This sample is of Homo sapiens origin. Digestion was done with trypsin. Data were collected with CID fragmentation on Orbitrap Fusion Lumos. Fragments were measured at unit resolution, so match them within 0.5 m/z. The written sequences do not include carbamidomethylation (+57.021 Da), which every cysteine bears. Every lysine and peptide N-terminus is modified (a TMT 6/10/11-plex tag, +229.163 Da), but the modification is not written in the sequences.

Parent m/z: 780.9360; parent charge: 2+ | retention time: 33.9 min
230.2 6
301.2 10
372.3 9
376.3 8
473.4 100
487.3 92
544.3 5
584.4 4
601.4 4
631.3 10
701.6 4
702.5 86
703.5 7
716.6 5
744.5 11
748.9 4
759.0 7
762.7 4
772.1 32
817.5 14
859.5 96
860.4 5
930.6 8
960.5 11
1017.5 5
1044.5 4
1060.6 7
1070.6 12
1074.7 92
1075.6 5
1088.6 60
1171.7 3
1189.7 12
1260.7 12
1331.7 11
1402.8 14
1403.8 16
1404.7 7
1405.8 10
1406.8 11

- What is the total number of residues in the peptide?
  Number of residues: 11.

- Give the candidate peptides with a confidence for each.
  AADGSLDTQPK (near certain)

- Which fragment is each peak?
  301.2 = b1; 372.3 = b2; 376.3 = y1; 473.4 = y2; 487.3 = b3; 544.3 = b4; 584.4 = y3-17; 601.4 = y3; 631.3 = b5; 702.5 = y4; 703.5 = y4 isotope; 716.6 = a6; 744.5 = b6; 772.1 = prec-18^2+; 817.5 = y5; 859.5 = b7; 860.4 = b7 isotope; 930.6 = y6; 960.5 = b8; 1017.5 = y7; 1060.6 = a9; 1070.6 = b9-18; 1074.7 = y8; 1075.6 = y8 isotope; 1088.6 = b9; 1171.7 = y9-18; 1189.7 = y9; 1260.7 = y10

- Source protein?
  Transcription factor E2-alpha (TCF3, P15923), residues 161 to 171.

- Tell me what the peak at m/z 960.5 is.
  The m/z 960.5 peak is b8, meaning the first 8 residues (AADGSLDT), charge 1+.

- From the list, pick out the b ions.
  b1, b2, b3, b4, b5, b6, b7, b8 and b9.